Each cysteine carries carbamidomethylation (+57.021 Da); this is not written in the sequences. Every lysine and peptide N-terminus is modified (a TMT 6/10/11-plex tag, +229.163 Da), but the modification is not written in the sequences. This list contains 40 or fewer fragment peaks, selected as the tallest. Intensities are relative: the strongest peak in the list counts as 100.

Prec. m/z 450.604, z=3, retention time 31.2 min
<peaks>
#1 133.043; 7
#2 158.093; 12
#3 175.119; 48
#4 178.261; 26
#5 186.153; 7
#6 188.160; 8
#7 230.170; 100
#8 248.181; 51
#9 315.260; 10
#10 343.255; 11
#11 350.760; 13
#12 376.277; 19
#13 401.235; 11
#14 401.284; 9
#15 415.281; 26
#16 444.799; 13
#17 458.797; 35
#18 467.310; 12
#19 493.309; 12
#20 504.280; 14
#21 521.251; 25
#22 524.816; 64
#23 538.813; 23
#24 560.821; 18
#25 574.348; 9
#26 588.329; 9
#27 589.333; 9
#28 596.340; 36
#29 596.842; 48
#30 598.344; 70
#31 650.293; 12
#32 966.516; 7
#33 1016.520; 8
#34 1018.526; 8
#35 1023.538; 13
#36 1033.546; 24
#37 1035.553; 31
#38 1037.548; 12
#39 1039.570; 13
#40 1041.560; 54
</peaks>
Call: LKESCVR (confidence 0.99)
Mods: only the fixed ones | Formula: C52[13C]8H106N14[15N]2O16S | Calculated monoisotopic mass: 1348.7903 Da | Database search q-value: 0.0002 | Neutral mass: 1348.790 Da | Stretches of unproven order: none
Peak labels: imm(C(cam)) 133.043 | y1-17 158.093 | y1 175.119 | tag ion 230.170 | a1 315.260 | b1 343.255 | b2^2 350.760 | b3^2 415.281 | b4^2 458.797 | y6^2 504.280 | y4 521.251 | b5^2 538.813 | y5 650.293

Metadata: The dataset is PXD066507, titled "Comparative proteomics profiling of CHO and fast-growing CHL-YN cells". Species sampled: Cricetulus griseus. Sample conditions: tmt channels: CHO-K1-IgG cells, CHL-YN-IgG cells, lung tissue (triplicates); fraction: 12. Digestion protease: trypsin. The spectra come from Orbitrap Fusion Lumos, and fragmentation was by HCD.